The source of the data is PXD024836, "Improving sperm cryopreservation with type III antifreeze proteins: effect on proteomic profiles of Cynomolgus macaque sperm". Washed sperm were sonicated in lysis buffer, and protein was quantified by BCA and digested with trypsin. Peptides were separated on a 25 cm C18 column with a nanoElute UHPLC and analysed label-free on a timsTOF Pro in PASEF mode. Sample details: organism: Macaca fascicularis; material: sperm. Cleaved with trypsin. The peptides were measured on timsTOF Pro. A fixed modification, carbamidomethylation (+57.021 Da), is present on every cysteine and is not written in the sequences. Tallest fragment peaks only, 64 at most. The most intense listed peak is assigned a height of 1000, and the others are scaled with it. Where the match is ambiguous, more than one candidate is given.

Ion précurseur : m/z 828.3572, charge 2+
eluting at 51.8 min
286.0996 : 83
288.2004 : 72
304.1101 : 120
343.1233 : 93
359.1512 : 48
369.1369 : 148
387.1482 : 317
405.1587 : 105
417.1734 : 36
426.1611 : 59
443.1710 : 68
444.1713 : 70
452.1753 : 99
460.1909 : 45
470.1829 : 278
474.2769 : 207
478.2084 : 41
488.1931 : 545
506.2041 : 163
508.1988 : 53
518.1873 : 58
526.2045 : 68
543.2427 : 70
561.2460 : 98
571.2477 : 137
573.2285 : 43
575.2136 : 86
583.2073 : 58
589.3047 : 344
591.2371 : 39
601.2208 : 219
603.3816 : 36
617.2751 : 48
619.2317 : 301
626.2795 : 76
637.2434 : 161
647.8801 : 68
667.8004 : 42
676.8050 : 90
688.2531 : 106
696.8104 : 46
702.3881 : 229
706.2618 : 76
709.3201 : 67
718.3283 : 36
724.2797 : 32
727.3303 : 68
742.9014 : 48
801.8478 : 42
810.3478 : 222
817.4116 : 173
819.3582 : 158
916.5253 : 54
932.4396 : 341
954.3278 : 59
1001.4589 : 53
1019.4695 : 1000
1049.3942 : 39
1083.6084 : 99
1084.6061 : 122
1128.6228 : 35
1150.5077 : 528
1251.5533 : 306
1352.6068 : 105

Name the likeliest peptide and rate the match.
  SDTTTMSDDIDWLR	99%

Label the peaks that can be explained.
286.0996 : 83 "b3-H2O"
288.2004 : 72 "y2"
304.1101 : 120 "b3"
343.1233 : 93 "none"
359.1512 : 48 "none"
369.1369 : 148 "none"
387.1482 : 317 "b4-H2O"
405.1587 : 105 "b4"
417.1734 : 36 "none"
426.1611 : 59 "none"
443.1710 : 68 "none"
444.1713 : 70 "none"
452.1753 : 99 "none"
460.1909 : 45 "none"
470.1829 : 278 "none"
474.2769 : 207 "y3"
478.2084 : 41 "a5"
488.1931 : 545 "b5-H2O"
506.2041 : 163 "b5"
508.1988 : 53 "none"
518.1873 : 58 "none"
526.2045 : 68 "none"
543.2427 : 70 "none"
561.2460 : 98 "none"
571.2477 : 137 "none"
573.2285 : 43 "none"
575.2136 : 86 "none"
583.2073 : 58 "none"
589.3047 : 344 "y4"
591.2371 : 39 "none"
601.2208 : 219 "none"
603.3816 : 36 "none"
617.2751 : 48 "y10-H2O(2+)"
619.2317 : 301 "b6-H2O"
626.2795 : 76 "y10(2+)"
637.2434 : 161 "b6"
647.8801 : 68 "none"
667.8004 : 42 "y11-H2O(2+)"
676.8050 : 90 "y11(2+)"
688.2531 : 106 "none"
696.8104 : 46 "none"
702.3881 : 229 "y5"
706.2618 : 76 "b7-H2O"
709.3201 : 67 "none"
718.3283 : 36 "y12-H2O(2+)"
724.2797 : 32 "b7"
727.3303 : 68 "y12(2+)"
742.9014 : 48 "none"
801.8478 : 42 "none"
810.3478 : 222 "none"
817.4116 : 173 "y6"
819.3582 : 158 "prec-H2O(2+)"
916.5253 : 54 "none"
932.4396 : 341 "y7"
954.3278 : 59 "b9"
1001.4589 : 53 "y8-H2O"
1019.4695 : 1000 "y8"
1049.3942 : 39 "b10-H2O"
1083.6084 : 99 "none"
1084.6061 : 122 "none"
1128.6228 : 35 "none"
1150.5077 : 528 "y9"
1251.5533 : 306 "y10"
1352.6068 : 105 "y11"